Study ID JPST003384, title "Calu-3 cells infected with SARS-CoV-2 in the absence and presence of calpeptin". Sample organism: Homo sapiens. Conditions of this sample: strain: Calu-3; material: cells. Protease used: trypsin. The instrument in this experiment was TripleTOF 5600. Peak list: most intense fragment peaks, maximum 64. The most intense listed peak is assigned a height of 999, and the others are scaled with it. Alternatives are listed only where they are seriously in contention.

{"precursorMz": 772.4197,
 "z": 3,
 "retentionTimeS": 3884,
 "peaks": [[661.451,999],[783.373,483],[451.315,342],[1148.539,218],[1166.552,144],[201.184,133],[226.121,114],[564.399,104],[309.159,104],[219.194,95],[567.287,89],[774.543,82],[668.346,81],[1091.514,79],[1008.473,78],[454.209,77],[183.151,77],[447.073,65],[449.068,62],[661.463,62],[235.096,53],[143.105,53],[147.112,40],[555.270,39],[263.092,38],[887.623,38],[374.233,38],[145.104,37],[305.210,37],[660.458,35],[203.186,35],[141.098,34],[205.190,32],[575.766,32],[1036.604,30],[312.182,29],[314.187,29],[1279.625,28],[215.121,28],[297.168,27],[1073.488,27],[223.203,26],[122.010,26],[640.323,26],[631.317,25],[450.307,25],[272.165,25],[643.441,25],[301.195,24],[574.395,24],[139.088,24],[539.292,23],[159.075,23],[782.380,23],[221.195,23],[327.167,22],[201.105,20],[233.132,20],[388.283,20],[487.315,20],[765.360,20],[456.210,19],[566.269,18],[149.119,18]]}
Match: (itraq8)-C(mmts)ITDPQTGLC(mmts)LLPLK(itraq8), almost certain
Molecular formula: C87[13C]14H175N23[15N]2O27S4 | Mass error: -0.4 ppm | Cleavages seen: 12 of 14 | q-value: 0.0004 | Species: Homo sapiens | Observed mass: 2314.237 Da
Ion assignments:
- y1, 451.315
- y2, 564.399
- y3, 661.451
- y4, 774.543
- y5, 887.623
- y6, 1036.604
- b1, 454.209
- b2, 567.287
- b3, 668.346
- b4, 783.373
- b6, 1008.473
- b8, 1166.552
- b9, 1279.625
- y3-18, 643.441
- b4-18, 765.360
- b7-18, 1091.514
- b8-18, 1148.539
- a2, 539.292
- TG internal, 159.075
- PQT internal, 327.167
- intact tag, 305.210